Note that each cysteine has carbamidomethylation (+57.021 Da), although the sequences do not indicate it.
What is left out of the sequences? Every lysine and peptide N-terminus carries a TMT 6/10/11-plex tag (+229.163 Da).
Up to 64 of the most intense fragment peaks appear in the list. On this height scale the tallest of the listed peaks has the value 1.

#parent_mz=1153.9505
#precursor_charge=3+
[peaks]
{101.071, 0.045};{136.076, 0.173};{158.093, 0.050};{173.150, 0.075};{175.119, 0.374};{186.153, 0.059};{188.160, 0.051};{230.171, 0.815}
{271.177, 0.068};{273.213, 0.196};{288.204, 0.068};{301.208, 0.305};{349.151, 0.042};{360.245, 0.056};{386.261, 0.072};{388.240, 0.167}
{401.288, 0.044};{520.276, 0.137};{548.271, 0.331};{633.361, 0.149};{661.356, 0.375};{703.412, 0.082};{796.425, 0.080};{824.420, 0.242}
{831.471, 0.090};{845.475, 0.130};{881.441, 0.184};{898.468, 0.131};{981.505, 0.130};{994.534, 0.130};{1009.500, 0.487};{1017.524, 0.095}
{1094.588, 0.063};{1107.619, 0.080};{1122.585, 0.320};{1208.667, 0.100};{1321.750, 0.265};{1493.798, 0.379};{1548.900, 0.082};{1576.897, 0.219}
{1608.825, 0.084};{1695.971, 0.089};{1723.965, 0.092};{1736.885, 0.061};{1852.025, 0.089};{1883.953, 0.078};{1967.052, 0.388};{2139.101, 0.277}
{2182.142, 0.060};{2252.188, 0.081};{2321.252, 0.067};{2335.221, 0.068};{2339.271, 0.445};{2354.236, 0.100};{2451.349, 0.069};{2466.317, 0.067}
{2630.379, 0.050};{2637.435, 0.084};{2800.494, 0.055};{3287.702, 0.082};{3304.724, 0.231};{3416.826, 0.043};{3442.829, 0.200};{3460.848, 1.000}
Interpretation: ASCLYGQLPKFQDGDLTLYQSNTILR
Estimated confidence: 99%
Calculated monoisotopic mass: 3458.8274 Da
Bonds covered: 21 of 25
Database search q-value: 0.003
Taxon: Homo sapiens
Peak annotations: 101.071 = immonium Q | 136.076 = immonium Y | 158.093 = y1-NH3 | 175.119 = y1 | 230.171 = intact tag | 271.177 = y2-NH3 | 273.213 = a1 | 288.204 = y2 | 301.208 = b1 | 349.151 = int YGQ | 360.245 = a2 | 388.240 = b2 | 401.288 = y3 | 520.276 = a3 | 548.271 = b3 | 633.361 = a4 | 661.356 = b4 | 703.412 = y6 | 796.425 = a5 | 824.420 = b5 | 831.471 = y7 | 845.475 = int PKFQD | 881.441 = b6 | 981.505 = a7 | 994.534 = y8 | 1009.500 = b7 | 1094.588 = a8 | 1107.619 = y9 | 1122.585 = b8 | 1208.667 = y10 | 1321.750 = y11 | 1493.798 = y13 | 1548.900 = a10 | 1576.897 = b10 | 1608.825 = y14 | 1695.971 = a11 | 1723.965 = b11 | 1736.885 = y15 | 1852.025 = b12 | 1883.953 = y16 | 1967.052 = b13 | 2139.101 = b15 | 2252.188 = b16 | 2321.252 = y18-NH3 | 2335.221 = b17-H2O | 2451.349 = y19 | 2466.317 = b18

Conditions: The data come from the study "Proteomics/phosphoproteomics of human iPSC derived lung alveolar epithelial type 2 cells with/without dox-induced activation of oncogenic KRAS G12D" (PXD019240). Source species: Homo sapiens. Recorded for this sample: strain: iPSC line with NKX2-1 GFP and SFTPC tdTomato reporters; material: iPSC-derived alveolar epithelial type 2 cells; genotype: doxycycline-inducible KRAS G12D in AAVS1; extract: whole proteome; tmt mix: doxycycline vs vehicle. Peptides were produced with trypsin as the protease. Instrument = Q Exactive HF-X. Fragment m/z values are singly charged equivalents where a charge could be assigned, and as recorded otherwise.